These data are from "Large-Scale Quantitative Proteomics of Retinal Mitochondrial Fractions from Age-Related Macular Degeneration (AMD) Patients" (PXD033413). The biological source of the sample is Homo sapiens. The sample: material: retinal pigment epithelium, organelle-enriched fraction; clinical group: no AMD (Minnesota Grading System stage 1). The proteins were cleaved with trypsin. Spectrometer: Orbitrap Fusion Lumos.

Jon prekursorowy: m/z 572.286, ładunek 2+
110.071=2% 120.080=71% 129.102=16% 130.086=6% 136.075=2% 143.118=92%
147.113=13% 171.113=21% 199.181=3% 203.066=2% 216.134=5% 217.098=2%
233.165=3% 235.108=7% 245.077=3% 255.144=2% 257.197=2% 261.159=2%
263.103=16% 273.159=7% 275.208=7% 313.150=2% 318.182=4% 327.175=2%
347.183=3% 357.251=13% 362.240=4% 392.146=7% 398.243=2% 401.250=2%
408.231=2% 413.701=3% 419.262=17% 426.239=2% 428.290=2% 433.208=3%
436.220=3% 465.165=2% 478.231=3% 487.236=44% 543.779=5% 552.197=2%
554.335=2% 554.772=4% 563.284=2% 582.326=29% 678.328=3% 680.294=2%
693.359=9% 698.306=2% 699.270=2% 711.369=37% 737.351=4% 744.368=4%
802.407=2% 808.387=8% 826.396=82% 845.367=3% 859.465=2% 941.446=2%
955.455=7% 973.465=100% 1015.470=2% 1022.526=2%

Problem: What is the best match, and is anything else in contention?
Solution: {"GLFDEYGSKK": "99%"}

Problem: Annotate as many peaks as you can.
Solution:
m/z 973.47: y8
m/z 143.12: a2
m/z 826.40: y7
m/z 120.08: imm F
m/z 487.24: y8++
m/z 711.37: y6
m/z 582.33: y5
m/z 171.11: b2
m/z 419.26: y4
m/z 263.10: internal FD
m/z 129.10: y1-H2O
m/z 147.11: y1
m/z 693.36: y6-H2O
m/z 808.39: y7-H2O
m/z 955.46: y8-H2O
m/z 392.15: internal FDE
m/z 235.11: internal FD-CO
m/z 273.16: internal GSK
m/z 275.21: y2
m/z 130.09: y1-NH3
m/z 543.78: y9++
m/z 216.13: internal SK
m/z 362.24: y3
m/z 318.18: b3
m/z 478.23: y8-H2O++
m/z 233.17: internal LF-CO
m/z 245.08: internal DE
m/z 413.70: y7++
m/z 436.22: internal YGSK
m/z 433.21: b4
m/z 347.18: y6-H2O++
m/z 563.28: parent-H2O++
m/z 136.08: imm Y
m/z 257.20: y2-H2O
m/z 465.17: internal DEYG
m/z 401.25: y4-H2O
m/z 255.14: internal GSK-H2O
m/z 261.16: internal LF

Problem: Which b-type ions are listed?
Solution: b2, b3 and b4.

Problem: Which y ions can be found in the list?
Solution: y1, y2, y3, y4, y5, y6, y7, y8 and y9.